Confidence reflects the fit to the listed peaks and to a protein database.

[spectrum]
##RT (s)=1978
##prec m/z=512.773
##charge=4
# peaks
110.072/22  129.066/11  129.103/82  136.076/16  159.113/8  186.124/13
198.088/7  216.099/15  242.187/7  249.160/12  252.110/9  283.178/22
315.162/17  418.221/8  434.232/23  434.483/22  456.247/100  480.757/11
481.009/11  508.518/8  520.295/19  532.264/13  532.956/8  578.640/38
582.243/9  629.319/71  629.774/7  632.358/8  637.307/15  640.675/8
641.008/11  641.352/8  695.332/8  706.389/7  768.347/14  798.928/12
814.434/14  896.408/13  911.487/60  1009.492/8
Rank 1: GASVHNAMQLKPGKPNGWR, probability 99%
Formula: C89H142N30O24S; Backbone bonds with an ion: 13 of 18; Species: Homo sapiens; Observed mass: 2047.063 Da; Residues the ladder does not order: G1-A2, N6-A7, G13-K14, G17-R19
Peak identities: 110.072 Imm-H; 129.066 b2; 186.124 int. GK; 198.088 b3-H2O; 216.099 b3; 242.187 int. LK; 252.110 int. HN; 283.178 int. KPG; 418.221 y3; 456.247 y8²⁺; 480.757 y17⁴⁺; 481.009 y17⁴⁺ isotope; 508.518 precursor-NH3⁴⁺; 520.295 y9²⁺; 532.264 y4; 532.956 y14³⁺; 578.640 y15³⁺; 629.319 y5; 632.358 y11-NH3²⁺; 637.307 b7; 640.675 y17³⁺; 641.008 y17³⁺ isotope; 706.389 y12²⁺; 768.347 b8; 798.928 y14²⁺; 814.434 y7; 896.408 b9; 911.487 y8; 1009.492 b10

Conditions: This sample is of Homo sapiens origin. Fragmentation = HCD.